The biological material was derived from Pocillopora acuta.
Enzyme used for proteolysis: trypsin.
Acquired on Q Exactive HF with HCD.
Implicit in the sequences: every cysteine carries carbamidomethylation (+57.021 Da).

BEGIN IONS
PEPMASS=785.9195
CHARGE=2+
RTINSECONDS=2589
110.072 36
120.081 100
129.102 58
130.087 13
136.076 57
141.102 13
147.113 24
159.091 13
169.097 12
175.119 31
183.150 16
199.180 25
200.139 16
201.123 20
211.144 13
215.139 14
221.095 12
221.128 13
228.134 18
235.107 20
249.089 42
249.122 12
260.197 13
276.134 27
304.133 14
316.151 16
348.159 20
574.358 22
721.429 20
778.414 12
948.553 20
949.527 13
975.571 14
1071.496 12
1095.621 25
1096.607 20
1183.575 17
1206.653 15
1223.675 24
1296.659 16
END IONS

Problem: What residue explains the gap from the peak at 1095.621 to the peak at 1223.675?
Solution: Observed difference: 128.054. Matching residue: glutamine (Q). Residue mass: 128.059.

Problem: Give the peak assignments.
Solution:
147.11  y1 +K
260.20  y2 +L
574.36  y6
721.43  y7 +F
948.55  y9 +NL
1095.62  y10 +F
1223.68  y11 +Q
249.09  b2 +M[Oxidation]T
348.16  b3 +V
129.10  y1-H2O
130.09  y1-NH3
1206.65  y11-NH3
221.10  a2
120.08  immonium F

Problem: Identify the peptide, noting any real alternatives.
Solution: M[Oxidation]TVQFNLFGGTVLK
How sure: secure, 99%

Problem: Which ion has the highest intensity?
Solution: The peak at m/z 120.081 is immonium F: the immonium ion of phenylalanine.

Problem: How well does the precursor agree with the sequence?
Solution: Error in ppm: +1.2 (calculated m/z 785.9185).